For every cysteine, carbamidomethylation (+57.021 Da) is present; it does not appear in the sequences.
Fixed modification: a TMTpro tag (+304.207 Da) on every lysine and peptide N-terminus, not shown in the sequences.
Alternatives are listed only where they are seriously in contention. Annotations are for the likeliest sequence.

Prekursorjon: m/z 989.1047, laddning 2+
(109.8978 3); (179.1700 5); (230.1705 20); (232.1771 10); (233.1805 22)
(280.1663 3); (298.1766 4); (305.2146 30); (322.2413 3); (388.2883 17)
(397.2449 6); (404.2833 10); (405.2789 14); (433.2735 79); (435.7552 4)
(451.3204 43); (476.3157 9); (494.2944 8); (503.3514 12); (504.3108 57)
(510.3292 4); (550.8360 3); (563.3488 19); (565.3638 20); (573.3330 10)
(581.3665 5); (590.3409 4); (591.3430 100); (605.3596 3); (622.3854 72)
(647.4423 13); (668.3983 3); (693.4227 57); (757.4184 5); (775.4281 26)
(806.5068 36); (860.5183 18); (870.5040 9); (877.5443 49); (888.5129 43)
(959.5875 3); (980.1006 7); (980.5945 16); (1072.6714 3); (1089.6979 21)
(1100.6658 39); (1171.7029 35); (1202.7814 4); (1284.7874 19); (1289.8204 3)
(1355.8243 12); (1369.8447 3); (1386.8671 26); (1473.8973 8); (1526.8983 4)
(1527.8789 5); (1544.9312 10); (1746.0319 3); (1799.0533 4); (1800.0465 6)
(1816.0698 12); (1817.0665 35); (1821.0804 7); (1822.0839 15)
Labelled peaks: y1 +K (451.3204), y2 +N (565.3638), y3 +G (622.3854), y4 +A (693.4227), y5 +L (806.5068), y6 +A (877.5443), y8 +VI (1089.6979), y9 +I (1202.7814), y10 +S (1289.8204), y11 +P (1386.8671), y12 +S (1473.8973), y13 +A (1544.9312), b1 +Q (433.2735), b2 +A (504.3108), b3 +S (591.3430), b5 +PS (775.4281), b6 +I (888.5129), b8 +VI (1100.6658), b9 +A (1171.7029), b10 +L (1284.7874), b11 +A (1355.8243), b13 +GN (1526.8983), y3-NH3 (605.3596), y6-NH3 (860.5183), y8-NH3 (1072.6714), y11-NH3 (1369.8447), b3-H2O (573.3330), b5-H2O (757.4184), b6-H2O (870.5040), a1 (405.2789), a2 (476.3157), a3 (563.3488), precursor-H2O++ (980.1006), precursor-NH3++ (980.5945), int PSI-H2O (280.1663), int PSI (298.1766), int PSIV (397.2449), int PSIVI (510.3292), int PSIVIA (581.3665), tag ion (305.2146)
ID: QASPSIVIALAGNK, 0.99
Monoisotopic mass: 1976.1916 Da
Matched intensity: 80%
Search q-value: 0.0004
Source protein: Ras-related protein Rab-5B (RAB5B, P61020)
Protein positions: 121-134
Taxon: Homo sapiens
Stretches of unproven order: V7-I8

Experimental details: The sample material stems from Homo sapiens. Conditions of this sample: material: cells; health: childhood B cell precursor acute lymphoblastic leukemia; extract: soluble protein after heat treatment; fraction: 56. The enzyme used for digestion was trypsin. For these measurements the instrument was Q Exactive HF and fragmentation was done by HCD.